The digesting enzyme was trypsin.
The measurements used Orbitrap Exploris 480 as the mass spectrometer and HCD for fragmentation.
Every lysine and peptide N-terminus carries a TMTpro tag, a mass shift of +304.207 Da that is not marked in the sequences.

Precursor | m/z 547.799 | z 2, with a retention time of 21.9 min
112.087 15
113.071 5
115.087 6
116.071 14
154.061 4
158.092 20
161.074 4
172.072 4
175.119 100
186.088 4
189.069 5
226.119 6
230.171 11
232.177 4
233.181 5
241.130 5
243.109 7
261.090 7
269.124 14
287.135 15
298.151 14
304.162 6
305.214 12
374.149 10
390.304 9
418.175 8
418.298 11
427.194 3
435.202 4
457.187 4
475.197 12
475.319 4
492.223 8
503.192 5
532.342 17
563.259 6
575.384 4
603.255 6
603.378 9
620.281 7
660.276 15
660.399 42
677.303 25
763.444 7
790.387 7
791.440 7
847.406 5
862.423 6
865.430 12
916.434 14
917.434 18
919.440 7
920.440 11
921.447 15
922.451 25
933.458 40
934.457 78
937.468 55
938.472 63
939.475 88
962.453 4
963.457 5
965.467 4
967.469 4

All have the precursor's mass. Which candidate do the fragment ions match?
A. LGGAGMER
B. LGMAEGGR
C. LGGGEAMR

Answer: A

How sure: almost certain, 99%
Interpreted peaks: y1 (175.119); b5 (660.399); y7 (677.303); y1-NH3 (158.092); b3 (532.342); y7-NH3 (660.276); imm. R-NH3 (112.087); y2-NH3 (287.135); y4-NH3 (475.197); intact tag (305.214); b1 (418.298); a1 (390.304); b4 (603.378); y4 (492.223); y3-NH3 (418.175); internal GGAG (243.109); a6 (763.444); b6 (791.440); y6 (620.281); y6-NH3 (603.255); y5 (563.259); y2 (304.162); a4 (575.384); b2 (475.319); internal GGA (186.088); y3 (435.202)